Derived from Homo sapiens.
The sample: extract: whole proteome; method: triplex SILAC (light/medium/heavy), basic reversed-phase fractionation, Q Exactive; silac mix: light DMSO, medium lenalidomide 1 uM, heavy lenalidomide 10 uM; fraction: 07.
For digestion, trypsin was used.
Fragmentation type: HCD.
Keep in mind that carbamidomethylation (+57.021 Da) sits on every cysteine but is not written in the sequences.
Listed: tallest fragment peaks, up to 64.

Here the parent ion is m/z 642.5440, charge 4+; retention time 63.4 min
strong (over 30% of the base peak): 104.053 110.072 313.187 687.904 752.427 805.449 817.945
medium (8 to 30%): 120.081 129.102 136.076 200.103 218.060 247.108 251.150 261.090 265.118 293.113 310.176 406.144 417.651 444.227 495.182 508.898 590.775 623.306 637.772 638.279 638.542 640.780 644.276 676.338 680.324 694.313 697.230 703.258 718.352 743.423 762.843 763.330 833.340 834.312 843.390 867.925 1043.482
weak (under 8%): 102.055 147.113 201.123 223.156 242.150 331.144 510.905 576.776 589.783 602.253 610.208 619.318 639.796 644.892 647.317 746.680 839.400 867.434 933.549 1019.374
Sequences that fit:
1. CGIHSMFPLHLAALNAHSDCCR (confident, 99%)
Elemental formula: C107H167N35O31S4 | Calculated mass: 2566.1450 Da | Precursor mass error: +0.7 ppm | Share of listed intensity explained: 39% | Bond coverage: 12 of 21 | Organism: Homo sapiens | Stretches of unproven order: C1-G2, H4-F7, P8-L9, N15-A16, H17-S18, C20-R22
Explained peaks: 495.182 -> y3 | 610.208 -> y4 | 417.651 -> y6++ | 1019.374 -> y8 | 602.253 -> y10++ | 637.772 -> y11++ | 694.313 -> y12++ | 762.843 -> y13++ | 508.898 -> y13+++ | 218.060 -> b2 | 331.144 -> b3 | 833.340 -> b7 | 1043.482 -> b9 | 590.775 -> b10++ | 647.317 -> b11++ | 718.352 -> b13++ | 867.434 -> b16++ | 223.156 -> int(IH-CO) | 251.150 -> int(IH) | 104.053 -> immonium M | 110.072 -> immonium H | 120.081 -> immonium F | 638.279 -> y11++ iso1